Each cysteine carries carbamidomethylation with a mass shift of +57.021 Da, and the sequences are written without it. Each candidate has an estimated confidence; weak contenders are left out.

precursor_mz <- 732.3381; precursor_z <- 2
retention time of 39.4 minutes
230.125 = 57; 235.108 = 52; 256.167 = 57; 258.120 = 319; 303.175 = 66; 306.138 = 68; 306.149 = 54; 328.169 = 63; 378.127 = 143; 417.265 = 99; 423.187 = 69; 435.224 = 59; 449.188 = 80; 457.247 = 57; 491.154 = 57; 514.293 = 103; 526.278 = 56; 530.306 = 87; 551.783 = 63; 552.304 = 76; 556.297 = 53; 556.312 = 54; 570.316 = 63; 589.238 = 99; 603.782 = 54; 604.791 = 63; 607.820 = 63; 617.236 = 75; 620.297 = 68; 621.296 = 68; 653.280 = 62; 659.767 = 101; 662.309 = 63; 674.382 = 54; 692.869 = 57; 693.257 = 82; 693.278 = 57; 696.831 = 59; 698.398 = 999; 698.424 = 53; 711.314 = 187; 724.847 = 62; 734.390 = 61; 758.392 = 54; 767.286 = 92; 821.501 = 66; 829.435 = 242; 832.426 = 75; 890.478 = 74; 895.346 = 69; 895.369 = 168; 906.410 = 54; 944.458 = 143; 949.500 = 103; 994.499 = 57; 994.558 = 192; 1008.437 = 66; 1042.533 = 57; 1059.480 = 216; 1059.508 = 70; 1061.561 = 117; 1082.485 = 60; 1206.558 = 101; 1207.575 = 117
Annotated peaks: a2 at 230.125 | b2 at 258.120 | y2 at 303.175 | internal-FDD at 378.127 | y4 at 530.306 | y10²⁺ at 603.782 | b5-H2O at 617.236 | y11²⁺ at 696.831 | y6 at 698.398 | y7 at 829.435 | y8 at 944.458 | y9 at 1059.480 | y10 at 1206.558
Candidate: AWFDDMPANLQR
Chance of being right: 0.99
Theoretical neutral mass: 1462.6663 Da
Intensity explained: 40%
Backbone bonds with an ion: 8 of 11
Protein: Aspartate aminotransferase (CCNA_00775, A0A0H3C4K9)
Species: Caulobacter vibrioides
Measured neutral mass: 1462.662 Da
Residues the ladder does not order: P7-A8, N9-L10, Q11-R12

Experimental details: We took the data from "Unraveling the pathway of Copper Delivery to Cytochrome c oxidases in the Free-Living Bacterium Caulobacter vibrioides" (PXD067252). Sample organism: Caulobacter vibrioides NA1000. Experimental condition: strain: NA1000; material: whole cells. Proteolysis was carried out with trypsin. Run on timsTOF Pro.